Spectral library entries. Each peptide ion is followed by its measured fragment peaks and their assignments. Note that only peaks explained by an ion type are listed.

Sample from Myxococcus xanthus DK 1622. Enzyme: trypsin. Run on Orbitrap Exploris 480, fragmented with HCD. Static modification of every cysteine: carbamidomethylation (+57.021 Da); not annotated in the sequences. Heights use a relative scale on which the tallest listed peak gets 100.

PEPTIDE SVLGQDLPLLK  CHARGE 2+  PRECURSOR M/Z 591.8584
260.197:11 "y2"
282.181:3 "b3-H2O"
299.172:6 "internal-LGQ"
300.193:10 "b3"
301.116:7 "internal-GQD"
324.229:5 "internal-LPL"
373.282:5 "y3"
404.750:11 "y7-H2O 2+"
413.757:6 "y7 2+"
414.198:8 "internal-LGQD"
470.334:57 "y4"
498.811:8 "y9 2+"
499.308:10 "y9 2+ isotope"
583.420:19 "y5"
698.445:27 "y6"
809.473:9 "y7-NH3"
826.508:15 "y7"
866.505:6 "y8-NH3"
883.525:100 "y8"
996.609:55 "y9"
Reliability: 99%

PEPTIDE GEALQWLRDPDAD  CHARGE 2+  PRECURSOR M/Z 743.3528
258.109:95 "b3"
284.125:8 "internal-PDA"
313.188:11 "internal-ALQ"
328.115:7 "internal-DPD"
371.194:23 "b4"
399.148:8 "y4-H2O"
417.162:21 "y4"
499.253:11 "b5"
532.188:9 "y5"
549.254:12 "y9-H2O 2+"
668.317:8 "b12-NH3 2+"
685.328:10 "b6"
688.291:55 "y6"
798.415:8 "b7"
801.374:59 "y7"
954.516:20 "b8"
987.452:100 "y8"
1069.543:28 "b9"
1098.493:24 "y9-NH3"
1115.513:57 "y9"
1228.594:13 "y10"
1281.621:11 "b11"
1299.639:8 "y11"
Reliability: 99%